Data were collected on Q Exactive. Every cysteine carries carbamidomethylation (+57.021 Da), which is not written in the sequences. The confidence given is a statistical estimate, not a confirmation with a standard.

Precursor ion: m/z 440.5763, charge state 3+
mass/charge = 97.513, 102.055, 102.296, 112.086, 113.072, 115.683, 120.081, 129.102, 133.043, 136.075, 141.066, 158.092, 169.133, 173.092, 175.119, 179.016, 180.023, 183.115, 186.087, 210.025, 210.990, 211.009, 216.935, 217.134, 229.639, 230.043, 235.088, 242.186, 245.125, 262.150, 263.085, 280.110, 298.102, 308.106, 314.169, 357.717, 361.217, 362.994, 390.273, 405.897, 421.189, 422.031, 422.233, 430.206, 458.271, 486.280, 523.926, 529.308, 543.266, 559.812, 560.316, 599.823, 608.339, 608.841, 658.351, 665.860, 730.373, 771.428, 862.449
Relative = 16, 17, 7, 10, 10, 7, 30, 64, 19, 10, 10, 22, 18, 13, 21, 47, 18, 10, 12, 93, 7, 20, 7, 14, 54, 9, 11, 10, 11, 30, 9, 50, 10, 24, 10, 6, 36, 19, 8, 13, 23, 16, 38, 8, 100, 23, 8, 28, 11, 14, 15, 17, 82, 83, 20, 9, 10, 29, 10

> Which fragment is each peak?
y1 (175.119); y2 (262.150); y3 (361.217); y4 (458.271); y4^2+ (229.639); y5 (529.308); y6 (658.351); y7 (771.428); b2 (308.106); b3 (421.189); b7 (862.449); y1-17 (158.092); y2-17 (245.125); a1 (133.043); a2 (280.110); internal LEA (314.169); immonium E (102.055); immonium R-17 (112.086); immonium F (120.081)

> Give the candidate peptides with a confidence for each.
- CFLKLEAPVSR | 99%

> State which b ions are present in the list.
b2, b3 and b7.

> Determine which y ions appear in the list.
y1, y2, y3, y4, y5, y6 and y7.

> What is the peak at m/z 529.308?
That peak, m/z 529.308, is y5: the last 5 residues (APVSR), charge 1+.

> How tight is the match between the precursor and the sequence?
Against the calculated m/z of 440.5762, the error is +0.2 ppm.